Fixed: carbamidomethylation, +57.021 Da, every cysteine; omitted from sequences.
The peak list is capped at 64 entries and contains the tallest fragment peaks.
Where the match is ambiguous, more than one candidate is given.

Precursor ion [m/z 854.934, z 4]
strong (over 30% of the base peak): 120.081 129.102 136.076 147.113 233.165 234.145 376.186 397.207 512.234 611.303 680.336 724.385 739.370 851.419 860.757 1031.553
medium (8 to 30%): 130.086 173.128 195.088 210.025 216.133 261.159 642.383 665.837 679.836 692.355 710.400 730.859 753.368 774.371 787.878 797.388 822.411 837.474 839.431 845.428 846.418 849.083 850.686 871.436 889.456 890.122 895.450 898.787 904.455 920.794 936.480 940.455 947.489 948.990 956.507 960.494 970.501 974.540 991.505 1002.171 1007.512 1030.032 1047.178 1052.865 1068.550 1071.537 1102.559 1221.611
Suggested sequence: LFDANKDRFNHFSLTLNTNHGHILVDYSK
Confidence in the match: 99%
Mods: none
Matched intensity: 65%
Bonds covered: 16 of 28
Protein: Glucose-6-phosphate isomerase (GPI, P06744)
Protein's organism: Homo sapiens
Observed mass: 3415.707 Da
Order not shown by the fragments: L1-F2, A4-R8, F9-N10, S13-N17, T18-H20
Interpreted peaks:
a2: 233.165
y2: 234.145
y3: 397.207
y1-18: 129.102
y1: 147.113
immonium Y: 136.076
immonium F: 120.081
y6: 724.385
y4: 512.234
y5: 611.303
b11(2+) 13C: 680.336
b22(3+): 860.757
b3: 376.186
y9: 1031.553
b12(2+): 753.368
b11(2+): 679.836
y7: 837.474
y1-17: 130.086
b2: 261.159
y2-18: 216.133
b10: 1221.611
y18(2+): 1030.032
y17(2+): 956.507
y27(3+): 1052.865
b15-17(2+): 895.450
b8: 960.494
y12(2+): 692.355
int(HG): 195.088
b26(3+): 1007.512
y8: 974.540
precursor-17(4+): 850.686
b13-18(2+): 787.878
y17-18(2+): 947.489

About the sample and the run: Taxonomy: Homo sapiens. Recorded for this sample: clinical group: histologically normal; time: fetal; material: ovary; extract: basic reversed-phase peptide fractionation; method: basic reversed-phase fractionation, LTQ Orbitrap Elite; fraction: 02. The sample was digested using trypsin. Fragmentation technique: HCD.